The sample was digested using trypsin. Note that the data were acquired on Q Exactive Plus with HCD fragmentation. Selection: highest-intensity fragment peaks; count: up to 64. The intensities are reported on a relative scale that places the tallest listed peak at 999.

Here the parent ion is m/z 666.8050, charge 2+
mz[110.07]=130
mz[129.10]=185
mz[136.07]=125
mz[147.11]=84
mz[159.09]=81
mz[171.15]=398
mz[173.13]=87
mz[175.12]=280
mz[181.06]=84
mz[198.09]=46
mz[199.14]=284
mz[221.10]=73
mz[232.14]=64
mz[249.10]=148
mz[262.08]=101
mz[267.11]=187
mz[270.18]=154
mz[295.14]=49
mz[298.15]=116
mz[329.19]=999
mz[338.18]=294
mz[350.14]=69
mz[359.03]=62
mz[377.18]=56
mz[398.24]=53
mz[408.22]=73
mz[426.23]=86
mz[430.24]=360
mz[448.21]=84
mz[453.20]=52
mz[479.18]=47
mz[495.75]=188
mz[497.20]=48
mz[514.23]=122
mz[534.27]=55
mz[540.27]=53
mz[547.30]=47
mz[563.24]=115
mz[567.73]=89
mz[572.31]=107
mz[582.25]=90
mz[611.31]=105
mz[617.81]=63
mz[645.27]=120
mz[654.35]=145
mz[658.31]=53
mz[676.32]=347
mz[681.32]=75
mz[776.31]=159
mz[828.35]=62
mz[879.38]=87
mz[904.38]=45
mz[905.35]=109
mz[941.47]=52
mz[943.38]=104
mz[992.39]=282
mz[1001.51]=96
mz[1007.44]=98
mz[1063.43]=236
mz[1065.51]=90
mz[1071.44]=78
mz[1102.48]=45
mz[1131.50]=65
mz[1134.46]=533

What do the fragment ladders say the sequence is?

Neutral mass 1331.595 Da (precursor m/z 666.8050, 2+).

The y series is read from the C-terminus and starts from water plus a proton (19.018):
y1 175.12: +156.10 = R
y3 377.18: +202.06 = possibly A + M, or C + V, or D + S
y4 514.23: +137.05 = H
y5 645.27: +131.04 = M
y6 776.31: +131.04 = M
y7 905.35: +129.04 = E
y8 992.39: +87.04 = S
y9 1063.43: +71.04 = A
y10 1134.46: +71.03 = A
How far from the last y ion to MH+? 198.14 = possibly V + V

b ions: N-terminus first, starting mass one proton (1.007):
b2 199.14: +198.13 = possibly V + V
b3 270.18: +71.04 = A

From these steps alone: <198.13>AASEMMH<202.06>R.

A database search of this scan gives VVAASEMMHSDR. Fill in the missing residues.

198.13 = VV (calculated 198.137)
202.06 = SD (calculated 202.059)
Its calculated mass is 1331.596 Da, and the precursor gives 1331.595.

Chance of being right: 0.99
Explained peaks: immonium H 110.07, a2 171.15, y1 175.12, b2 199.14, b3 270.18, y3 377.18, y4 514.23, y10 2+ 567.73, y5 645.27, y6 776.31, y7 905.35, y8 992.39, y9 1063.43, y10 1134.46